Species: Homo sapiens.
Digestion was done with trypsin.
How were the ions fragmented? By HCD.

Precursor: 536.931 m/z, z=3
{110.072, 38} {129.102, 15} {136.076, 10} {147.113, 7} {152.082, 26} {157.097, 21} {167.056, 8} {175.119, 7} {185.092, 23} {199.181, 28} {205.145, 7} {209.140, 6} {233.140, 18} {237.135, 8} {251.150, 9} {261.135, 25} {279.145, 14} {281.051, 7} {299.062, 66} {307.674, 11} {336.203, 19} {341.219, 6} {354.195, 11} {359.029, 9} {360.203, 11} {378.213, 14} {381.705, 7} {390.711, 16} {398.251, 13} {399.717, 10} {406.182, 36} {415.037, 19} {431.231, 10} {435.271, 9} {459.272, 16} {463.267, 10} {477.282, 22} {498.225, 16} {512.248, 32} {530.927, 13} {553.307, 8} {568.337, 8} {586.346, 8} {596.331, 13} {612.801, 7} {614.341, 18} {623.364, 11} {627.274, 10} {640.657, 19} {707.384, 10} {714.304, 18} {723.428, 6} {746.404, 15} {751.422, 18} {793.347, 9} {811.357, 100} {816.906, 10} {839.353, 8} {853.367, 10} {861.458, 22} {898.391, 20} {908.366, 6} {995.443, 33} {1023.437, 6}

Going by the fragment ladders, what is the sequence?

The precursor's neutral mass is 1607.771 Da, given m/z 536.931 and charge 3+.

y ions, from the C-terminus, starting at water plus a proton (19.018):
y1 175.119: +156.101 = R
y ion 512.248: +337.129 = a gap, not read here
y ion 627.274: +115.026 = D
y ion 714.304: +87.030 = S
y ion 811.357: +97.053 = P
y ion 898.391: +87.034 = S
y ion 995.443: +97.052 = P
Remaining mass between the last y ion and MH+: 613.34 = a gap, not read here

Reading the b ions from the N-terminus, with a proton (1.007) as the start:
b ion 279.145: +278.138 = a gap, not read here
b ion 378.213: +99.068 = V
b ion 477.282: +99.069 = V
b ion 614.341: +137.059 = H

Result: (278.138 Da)VVHPSPSD(337.129 Da)R, incomplete where a mass is shown.

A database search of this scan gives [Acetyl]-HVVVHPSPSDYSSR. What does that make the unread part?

278.138 Da is [Acetyl]-HV, whose residues add up to 278.138.
337.129 Da is YSS, whose residues add up to 337.127.
The whole peptide comes to 1607.769 Da, against 1607.771 measured.

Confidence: 99%
Peak identities: 811.357 [y7]; 110.072 [immonium H]; 406.182 [y7 2+]; 995.443 [y9]; 512.248 [y4]; 152.082 [a1]; 261.135 [b2-H2O]; 185.092 [internal-PS]; 477.282 [b4]; 157.097 [internal-PS-CO]; 898.391 [y8]; 336.203 [internal-VVH]; 614.341 [b5]; 714.304 [y6]; 459.272 [b4-H2O]; 390.711 [b7-H2O 2+]; 498.225 [y9 2+]; 279.145 [b2]; 378.213 [b3]; 596.331 [b5-H2O]; 530.927 [precursor-H2O 3+]; 360.203 [b3-H2O]; 307.674 [b5 2+]; 627.274 [y5]; 399.717 [b7 2+]; 136.076 [immonium Y]; 793.347 [y7-H2O]; 251.150 [a2]; 435.271 [internal-VVVH]; 586.346 [a5]; 237.135 [internal-VH]; 175.119 [y1]; 209.140 [internal-VH-CO]